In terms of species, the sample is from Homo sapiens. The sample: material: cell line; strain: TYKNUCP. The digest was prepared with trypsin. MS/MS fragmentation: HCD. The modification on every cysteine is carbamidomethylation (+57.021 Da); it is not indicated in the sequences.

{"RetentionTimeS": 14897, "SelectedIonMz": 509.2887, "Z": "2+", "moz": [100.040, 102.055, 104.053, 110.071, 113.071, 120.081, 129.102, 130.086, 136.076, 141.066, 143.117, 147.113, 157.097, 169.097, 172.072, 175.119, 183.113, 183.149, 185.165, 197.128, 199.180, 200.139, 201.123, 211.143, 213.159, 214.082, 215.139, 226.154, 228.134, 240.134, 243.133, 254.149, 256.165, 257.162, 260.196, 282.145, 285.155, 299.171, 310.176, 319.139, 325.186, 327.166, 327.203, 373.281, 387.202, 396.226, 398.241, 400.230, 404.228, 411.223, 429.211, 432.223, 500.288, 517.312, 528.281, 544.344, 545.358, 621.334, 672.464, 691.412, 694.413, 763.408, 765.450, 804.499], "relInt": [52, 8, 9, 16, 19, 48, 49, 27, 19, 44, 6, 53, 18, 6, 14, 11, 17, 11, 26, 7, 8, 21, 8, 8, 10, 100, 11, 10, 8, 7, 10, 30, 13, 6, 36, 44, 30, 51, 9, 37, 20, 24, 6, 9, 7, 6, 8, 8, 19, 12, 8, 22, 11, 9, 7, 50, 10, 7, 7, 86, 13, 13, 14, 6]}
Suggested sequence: [+42.0106]-GNIFGNLLK
Assignment confidence: 99%
Mods: acetylation on the N-terminus | Molecular formula: C47H76N12O13 | Precursor mass error: -2.6 ppm | Share of listed intensity explained: 57% | Backbone bonds with an ion: 7 of 8 | From protein: ADP-ribosylation factor 3 (ARF3, P61204) | Residues: 2-10
Fragment matches:
- 214.082: b2
- 691.412: y6
- 147.113: y1
- 100.040: b1
- 299.171: a3
- 544.344: y5
- 129.102: y1-H2O
- 120.081: Imm-F
- 319.139: internal FGN
- 260.196: y2
- 285.155: internal GNL
- 130.086: y1-NH3
- 327.166: b3
- 432.223: internal NIFG
- 200.139: internal NI-CO
- 172.072: internal GN
- 500.288: precursor-H2O²⁺
- 373.281: y3
- 228.134: internal NI
- 398.241: internal GNLL
- 804.499: y7